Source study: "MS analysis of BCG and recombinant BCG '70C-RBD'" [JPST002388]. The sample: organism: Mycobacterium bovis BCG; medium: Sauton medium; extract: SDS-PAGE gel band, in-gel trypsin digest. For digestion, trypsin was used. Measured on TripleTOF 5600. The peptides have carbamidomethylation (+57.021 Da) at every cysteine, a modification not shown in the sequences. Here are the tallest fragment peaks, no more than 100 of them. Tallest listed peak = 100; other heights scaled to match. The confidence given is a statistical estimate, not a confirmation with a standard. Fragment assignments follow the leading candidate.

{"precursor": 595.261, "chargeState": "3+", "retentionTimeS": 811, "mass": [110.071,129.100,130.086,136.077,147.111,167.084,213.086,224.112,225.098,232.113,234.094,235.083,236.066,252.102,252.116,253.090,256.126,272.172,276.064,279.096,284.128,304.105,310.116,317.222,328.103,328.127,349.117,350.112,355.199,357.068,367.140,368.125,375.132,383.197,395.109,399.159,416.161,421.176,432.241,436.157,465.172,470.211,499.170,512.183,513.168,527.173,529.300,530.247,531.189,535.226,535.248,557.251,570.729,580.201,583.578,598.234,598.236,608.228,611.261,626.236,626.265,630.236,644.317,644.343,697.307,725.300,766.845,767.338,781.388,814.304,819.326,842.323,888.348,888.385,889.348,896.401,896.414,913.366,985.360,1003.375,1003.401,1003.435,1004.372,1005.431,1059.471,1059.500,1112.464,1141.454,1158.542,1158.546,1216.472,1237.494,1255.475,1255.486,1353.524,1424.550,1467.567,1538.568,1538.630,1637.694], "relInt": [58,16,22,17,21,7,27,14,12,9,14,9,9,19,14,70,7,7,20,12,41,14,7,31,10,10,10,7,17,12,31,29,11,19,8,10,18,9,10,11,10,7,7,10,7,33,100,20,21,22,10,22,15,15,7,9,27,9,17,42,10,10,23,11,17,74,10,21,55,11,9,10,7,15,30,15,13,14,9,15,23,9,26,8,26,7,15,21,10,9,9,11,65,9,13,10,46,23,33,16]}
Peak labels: y5 (529.30) | b7 (725.30) | internal HD (253.09) | b11 (1255.48) | imm(H) (110.07) | y7 (781.39) | b13 (1467.57) | b6 (626.24) | internal PDA (284.13) | b5 (527.17) | b4 (367.14) | y3 (317.22) | internal DHD (368.13) | internal DP (213.09) | a6 (598.24) | y9 (1059.47) | y6 (644.32) | b9 (1003.40) | b14 (1538.57) | y14^3 (557.25) | y1-NH3 (130.09) | y1 (147.11) | internal YDHD (531.19) | internal DC (276.06) | y9^2 (530.25) | internal PDAV (383.20) | internal YDH (416.16) | imm(Y) (136.08) | a7 (697.31) | y1-H2O (129.10) | b15 (1637.69) | b8 (888.39) | b10^2 (570.73) | b3 (252.12) | a3 (224.11) | b3-H2O (234.09) | y8 (896.41) | internal HD-CO (225.10) | internal YD (279.10) | internal DCV (375.13) | b11-H2O (1237.49) | y13^2 (766.85) | b4-H2O (349.12) | internal DPDA (399.16) | y4 (432.24) | internal DHDP (465.17) | y10 (1158.54) | b9-H2O (985.36) | b6-H2O (608.23) | b15^2 (819.33) | a5 (499.17) | internal GHD (310.12)
Putative peptide: GGHDCVVYDHDPDAVK
ID confidence: 0.99
Calculated mass: 1782.7631 Da
Bonds covered: 14 of 15
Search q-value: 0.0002
Neutral mass: 1782.761 Da
Residues whose order the peaks leave open: none